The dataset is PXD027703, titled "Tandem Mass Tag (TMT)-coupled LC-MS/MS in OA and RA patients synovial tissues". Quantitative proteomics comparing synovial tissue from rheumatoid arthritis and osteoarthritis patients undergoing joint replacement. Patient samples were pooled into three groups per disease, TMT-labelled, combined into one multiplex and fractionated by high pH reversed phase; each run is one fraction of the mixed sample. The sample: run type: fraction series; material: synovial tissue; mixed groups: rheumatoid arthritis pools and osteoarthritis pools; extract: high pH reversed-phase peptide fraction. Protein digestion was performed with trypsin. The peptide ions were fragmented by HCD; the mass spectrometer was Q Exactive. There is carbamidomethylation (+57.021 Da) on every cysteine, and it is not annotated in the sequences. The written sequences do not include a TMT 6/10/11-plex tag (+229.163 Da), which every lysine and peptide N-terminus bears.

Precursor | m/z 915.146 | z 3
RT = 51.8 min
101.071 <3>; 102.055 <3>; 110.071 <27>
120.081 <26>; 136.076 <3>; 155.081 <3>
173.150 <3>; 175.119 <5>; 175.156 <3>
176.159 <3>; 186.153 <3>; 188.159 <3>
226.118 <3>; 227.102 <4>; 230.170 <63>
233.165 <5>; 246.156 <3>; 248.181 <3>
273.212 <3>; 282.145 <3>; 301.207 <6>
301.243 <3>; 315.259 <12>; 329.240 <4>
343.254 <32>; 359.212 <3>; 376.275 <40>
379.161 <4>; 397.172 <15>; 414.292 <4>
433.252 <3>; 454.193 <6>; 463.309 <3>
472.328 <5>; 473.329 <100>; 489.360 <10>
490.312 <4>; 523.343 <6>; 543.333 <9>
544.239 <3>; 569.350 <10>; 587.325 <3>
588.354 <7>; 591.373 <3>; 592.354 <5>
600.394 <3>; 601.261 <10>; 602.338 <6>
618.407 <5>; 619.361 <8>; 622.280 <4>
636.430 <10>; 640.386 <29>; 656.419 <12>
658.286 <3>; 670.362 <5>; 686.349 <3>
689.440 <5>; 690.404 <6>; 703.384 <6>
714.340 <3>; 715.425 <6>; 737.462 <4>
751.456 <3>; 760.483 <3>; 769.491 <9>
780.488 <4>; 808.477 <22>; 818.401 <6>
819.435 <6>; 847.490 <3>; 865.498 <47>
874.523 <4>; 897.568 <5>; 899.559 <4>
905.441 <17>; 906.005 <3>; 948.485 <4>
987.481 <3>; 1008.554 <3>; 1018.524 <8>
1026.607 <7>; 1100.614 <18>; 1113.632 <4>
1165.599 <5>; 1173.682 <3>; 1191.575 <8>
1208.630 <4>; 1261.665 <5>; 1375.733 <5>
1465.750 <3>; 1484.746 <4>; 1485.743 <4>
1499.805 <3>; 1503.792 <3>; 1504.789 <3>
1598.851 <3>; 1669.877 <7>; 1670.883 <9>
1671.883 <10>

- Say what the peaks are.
  376.275	y1 +K
473.329	y2 +P
588.354	y3 +D
703.384	y4 +D
818.401	y5 +D
905.441	y6 +S
1018.524	y7 +L
1165.599	y8 +F
343.254	b1 +I
569.350	b3 +PE
640.386	b4 +A
808.477	b6 +PA
865.498	b7 +G
1261.665	b11
1465.750	b13 +FG
847.490	b7-H2O
315.259	a1
155.081	int. GP
226.118	int. PAG
227.102	int. PE
282.145	int. PPS
397.172	int. PPSD
544.239	int. PPSDF
601.261	int. PPSDFG
102.055	imm(E)
120.081	imm(F)
230.170	tag ion

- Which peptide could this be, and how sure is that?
  IPEAPAGPPSDFGLFLSDDDPK, 99%
Probably co-isolated: LFEAEEQDLFK (2+), giving y2 523.343, b3 619.361, y3 636.430, b4 690.404, y4 751.456, b6 948.485, y6 1008.554, b8 1191.575, y8 1208.630, y10 1484.746